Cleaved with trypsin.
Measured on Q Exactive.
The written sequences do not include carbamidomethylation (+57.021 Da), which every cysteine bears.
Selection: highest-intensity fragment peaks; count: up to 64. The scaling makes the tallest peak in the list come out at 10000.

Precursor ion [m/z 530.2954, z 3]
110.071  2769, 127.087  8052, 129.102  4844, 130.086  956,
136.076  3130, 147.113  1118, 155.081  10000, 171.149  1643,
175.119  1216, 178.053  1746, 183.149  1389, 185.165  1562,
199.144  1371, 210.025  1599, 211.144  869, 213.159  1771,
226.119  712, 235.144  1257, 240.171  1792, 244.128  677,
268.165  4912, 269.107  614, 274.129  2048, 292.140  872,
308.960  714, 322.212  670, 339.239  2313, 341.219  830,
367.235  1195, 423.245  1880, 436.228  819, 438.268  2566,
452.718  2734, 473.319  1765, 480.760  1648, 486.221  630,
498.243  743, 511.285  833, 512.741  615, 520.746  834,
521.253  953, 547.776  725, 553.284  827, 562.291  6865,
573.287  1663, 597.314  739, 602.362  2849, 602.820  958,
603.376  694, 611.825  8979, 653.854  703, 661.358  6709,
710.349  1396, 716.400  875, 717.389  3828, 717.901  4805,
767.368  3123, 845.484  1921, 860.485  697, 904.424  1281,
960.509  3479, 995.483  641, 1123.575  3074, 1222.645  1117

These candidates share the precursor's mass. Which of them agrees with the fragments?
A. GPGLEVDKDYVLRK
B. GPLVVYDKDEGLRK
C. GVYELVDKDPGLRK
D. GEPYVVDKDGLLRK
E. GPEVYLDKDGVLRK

The answer is B, GPLVVYDKDEGLRK.

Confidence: 99%
Fragment annotation:
| m/z | ion |
|---|---|
| 127.09 | a2 |
| 129.10 | y1-H2O |
| 130.09 | y1-NH3 |
| 136.08 | Imm-Y |
| 147.11 | y1 |
| 155.08 | b2 |
| 171.15 | int VV-CO |
| 183.15 | int PL-CO |
| 185.17 | int LV-CO |
| 199.14 | int VV |
| 211.14 | int PL |
| 213.16 | int LV |
| 240.17 | a3 |
| 244.13 | int DK |
| 268.17 | b3 |
| 339.24 | a4 |
| 367.24 | b4 |
| 423.25 | y7(2+) |
| 473.32 | y4 |
| 480.76 | y8(2+) |
| 511.29 | y13(3+) |
| 553.28 | y9-H2O(2+) |
| 562.29 | y9(2+) |
| 602.36 | y5 |
| 602.82 | y10-H2O(2+) |
| 611.83 | y10(2+) |
| 661.36 | y11(2+) |
| 717.39 | y6 |
| 717.90 | y12(2+) |
| 845.48 | y7 |
| 960.51 | y8 |
| 1123.58 | y9 |
| 1222.65 | y10 |
Likely also present: GPHGHHGFGR (2+, m/z 529.76): y1 175.12, b3 292.14, y4 436.23, b5 486.22, y5 573.29, y6 710.35, y7 767.37, y8 904.42